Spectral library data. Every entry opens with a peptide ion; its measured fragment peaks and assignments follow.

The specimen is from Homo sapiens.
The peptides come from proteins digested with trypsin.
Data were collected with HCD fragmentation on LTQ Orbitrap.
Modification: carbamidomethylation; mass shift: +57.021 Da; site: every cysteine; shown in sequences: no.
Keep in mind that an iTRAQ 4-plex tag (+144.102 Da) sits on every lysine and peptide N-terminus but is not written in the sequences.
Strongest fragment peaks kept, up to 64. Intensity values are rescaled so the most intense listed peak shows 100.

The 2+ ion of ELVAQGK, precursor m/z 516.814
* 101.088,11.8
* 145.108,22.0 "whole tag"
* 145.113,27.1
* 175.119,5.1
* 228.185,4.5
* 246.159,15.7 "a1"
* 246.194,3.7
* 274.154,28.1 "b1"
* 288.203,6.1
* 291.216,64.4 "y1"
* 348.238,85.4 "y2"
* 359.243,4.1 "a2"
* 370.258,3.5
* 372.238,4.0
* 378.250,11.7
* 387.238,52.6 "b2"
* 388.268,41.6
* 390.285,7.4
* 392.265,4.7
* 402.247,6.4
* 416.263,3.2
* 418.207,10.0
* 420.258,3.4
* 429.261,5.0
* 429.733,6.8
* 442.243,3.7
* 445.290,4.1
* 458.285,11.3 "y3-H2O"
* 458.312,18.7 "a3"
* 459.269,42.7 "y3-NH3"
* 460.251,4.9
* 475.264,3.4
* 476.297,21.1 "y3"
* 486.306,40.3 "b3"
* 492.293,12.7
* 499.265,4.0
* 502.312,3.0
* 503.299,4.1
* 507.815,12.1 "precursor-H2O 2+"
* 508.310,17.6 "precursor-NH3 2+"
* 512.297,12.4
* 529.277,4.0
* 542.306,4.2
* 543.308,4.7
* 547.334,100.0 "y4"
* 557.343,14.0 "b4"
* 560.315,3.0
* 574.373,4.2
* 605.378,3.8
* 617.412,6.7
* 628.341,3.8
* 645.327,4.0
* 646.403,43.5 "y5"
* 656.388,3.1
* 662.399,17.6
* 685.402,8.3 "b5"
* 759.486,29.4 "y6"
* 772.446,3.2
* 773.432,11.0
* 790.458,8.2
* 870.518,3.6
* 871.514,4.1
* 888.534,20.3
* 889.529,21.0
Posterior probability: 99%